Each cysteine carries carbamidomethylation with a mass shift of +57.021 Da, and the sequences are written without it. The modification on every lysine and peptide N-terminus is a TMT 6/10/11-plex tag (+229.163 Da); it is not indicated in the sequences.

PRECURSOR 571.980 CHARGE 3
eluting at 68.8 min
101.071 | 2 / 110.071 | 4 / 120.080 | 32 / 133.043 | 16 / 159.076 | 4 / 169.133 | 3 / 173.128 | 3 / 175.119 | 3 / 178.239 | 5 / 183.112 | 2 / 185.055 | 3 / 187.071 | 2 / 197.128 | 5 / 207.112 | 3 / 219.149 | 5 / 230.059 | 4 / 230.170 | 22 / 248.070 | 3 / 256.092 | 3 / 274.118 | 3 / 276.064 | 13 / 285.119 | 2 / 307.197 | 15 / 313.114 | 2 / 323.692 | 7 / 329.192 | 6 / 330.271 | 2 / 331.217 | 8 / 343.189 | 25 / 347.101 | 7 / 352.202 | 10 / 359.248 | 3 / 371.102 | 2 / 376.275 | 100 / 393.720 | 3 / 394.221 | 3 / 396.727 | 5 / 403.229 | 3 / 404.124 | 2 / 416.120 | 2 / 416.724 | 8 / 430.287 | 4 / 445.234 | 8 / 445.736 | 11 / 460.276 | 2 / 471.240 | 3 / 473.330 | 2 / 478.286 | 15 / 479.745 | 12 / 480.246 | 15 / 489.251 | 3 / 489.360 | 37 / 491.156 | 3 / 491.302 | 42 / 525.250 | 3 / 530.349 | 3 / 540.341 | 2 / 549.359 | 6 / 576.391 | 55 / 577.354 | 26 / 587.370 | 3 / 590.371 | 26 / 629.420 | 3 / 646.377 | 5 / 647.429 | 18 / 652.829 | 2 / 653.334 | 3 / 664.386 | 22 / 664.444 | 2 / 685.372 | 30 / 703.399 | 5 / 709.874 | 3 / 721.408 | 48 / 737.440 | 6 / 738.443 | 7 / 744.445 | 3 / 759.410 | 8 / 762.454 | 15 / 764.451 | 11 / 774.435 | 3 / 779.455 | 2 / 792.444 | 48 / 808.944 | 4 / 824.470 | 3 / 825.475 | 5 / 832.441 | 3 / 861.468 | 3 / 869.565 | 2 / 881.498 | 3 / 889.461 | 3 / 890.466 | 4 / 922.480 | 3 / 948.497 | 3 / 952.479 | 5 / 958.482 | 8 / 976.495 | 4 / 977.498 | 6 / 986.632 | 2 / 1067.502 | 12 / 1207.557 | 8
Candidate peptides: {"TFVSGACDASIK": 0.99}
Chemical formula: C69[13C]8H126N16[15N]2O23S
Theoretical neutral mass: 1712.9173 Da
Explained intensity: 59%
Backbone bonds with an ion: 11 of 11
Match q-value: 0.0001
Source protein: G protein subunit beta 2 (GNB2, A0ABI7WBD1)
Position in protein: 219-230
Taxon: Felis catus
Explained peaks: y1 (376.28), y2 (489.36), y3 (576.39), y4 (647.43), y5 (762.45), y6 (922.48), b1 (331.22), b2 (478.29), b3 (577.35), b4 (664.39), b5 (721.41), b6 (792.44), b7 (952.48), b8 (1067.50), y1-17 (359.25), y4-18 (629.42), y5-18 (744.45), y7-17 (976.50), b2-18 (460.28), b4-18 (646.38), b5-18 (703.40), b6-18 (774.44), b10-18 (1207.56), a3 (549.36), a6 (764.45), internal AS (159.08), internal DA (187.07), internal CD-28 (248.07), internal CD (276.06), internal ACD (347.10), internal GACD (404.12), F immonium (120.08), C(cam) immonium (133.04), tag ion (230.17)

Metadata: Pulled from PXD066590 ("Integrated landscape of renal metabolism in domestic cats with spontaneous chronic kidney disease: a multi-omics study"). Organism: Felis catus. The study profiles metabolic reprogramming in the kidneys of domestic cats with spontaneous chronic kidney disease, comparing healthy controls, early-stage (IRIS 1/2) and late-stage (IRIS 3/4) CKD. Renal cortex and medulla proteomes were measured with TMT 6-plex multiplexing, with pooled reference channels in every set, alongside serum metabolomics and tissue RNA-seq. Sample details: material: kidney medulla. Proteins were digested with trypsin. Analysis was carried out on Orbitrap Fusion Lumos.